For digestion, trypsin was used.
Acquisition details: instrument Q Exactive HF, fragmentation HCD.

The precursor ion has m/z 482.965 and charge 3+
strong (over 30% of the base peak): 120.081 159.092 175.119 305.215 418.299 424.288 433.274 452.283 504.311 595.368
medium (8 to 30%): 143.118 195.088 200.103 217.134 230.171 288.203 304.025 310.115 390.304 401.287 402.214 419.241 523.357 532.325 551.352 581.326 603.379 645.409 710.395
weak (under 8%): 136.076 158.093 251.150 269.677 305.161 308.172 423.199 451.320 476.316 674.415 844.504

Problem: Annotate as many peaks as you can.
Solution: 120.081 [imm. F], 158.093 [y1-NH3], 175.119 [y1], 305.161 [y2-NH3], 305.215 [intact tag], 402.214 [y3-NH3], 419.241 [y3], 433.274 [b1], 476.316 [a2], 504.311 [b2], 532.325 [y4], 603.379 [b3], 645.409 [y5], 674.415 [b4], 844.504 [y7]

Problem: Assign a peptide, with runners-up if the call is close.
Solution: [+304.2071]-QAVAQILPFR
Confidence: 99%

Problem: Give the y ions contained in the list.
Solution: y1, y3, y4, y5 and y7.

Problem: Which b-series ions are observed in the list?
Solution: b1, b2, b3 and b4.

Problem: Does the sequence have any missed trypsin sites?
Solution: It has none.